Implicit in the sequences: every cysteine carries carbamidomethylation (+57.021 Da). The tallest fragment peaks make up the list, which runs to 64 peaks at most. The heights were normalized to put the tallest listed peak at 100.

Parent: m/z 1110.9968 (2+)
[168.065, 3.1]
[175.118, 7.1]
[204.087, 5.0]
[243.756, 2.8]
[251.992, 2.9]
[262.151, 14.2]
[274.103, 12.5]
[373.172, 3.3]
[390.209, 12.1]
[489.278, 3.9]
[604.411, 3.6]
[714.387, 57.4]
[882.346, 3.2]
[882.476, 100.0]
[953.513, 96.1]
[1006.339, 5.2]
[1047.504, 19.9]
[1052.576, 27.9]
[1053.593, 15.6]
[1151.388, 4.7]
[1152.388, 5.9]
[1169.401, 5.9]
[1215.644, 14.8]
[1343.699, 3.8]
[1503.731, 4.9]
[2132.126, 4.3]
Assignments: 175.12 -> y1+ +R; 262.15 -> y2+ +S; 390.21 -> y3+ +Q; 489.28 -> y4+ +V; 714.39 -> y6+ +PQ; 882.48 -> y8+ +PA; 953.51 -> y9+ +A; 1052.58 -> y10+ +V; 1215.64 -> y11+ +Y; 1343.70 -> y12+ +Q; 1503.73 -> y13+ +C; 274.10 -> b3+ +SGE; 373.17 -> b4+ +V; 1006.34 -> b9+; 1169.40 -> b10+ +Y; 1151.39 -> b10-H2O+; 1152.39 -> b10-H2O+ iso1
Ranked matches: {"SGEVDDDCQYVAPAPQVQSR": 0.99}
Calculated monoisotopic mass: 2219.9753 Da | Bond coverage: 13 of 19 | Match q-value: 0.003 | From protein: Calpain-3 (TRIADDRAFT_63582, B3RJS5) | Protein positions: 485-504 | Measured neutral mass: 2219.979 Da | Termini: one end was not made by the enzyme

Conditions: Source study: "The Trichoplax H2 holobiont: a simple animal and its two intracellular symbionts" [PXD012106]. The analysed material came from Trichoplax sp. H2. Cleavage enzyme: trypsin. Spectra were acquired by HCD fragmentation; the instrument was Q Exactive.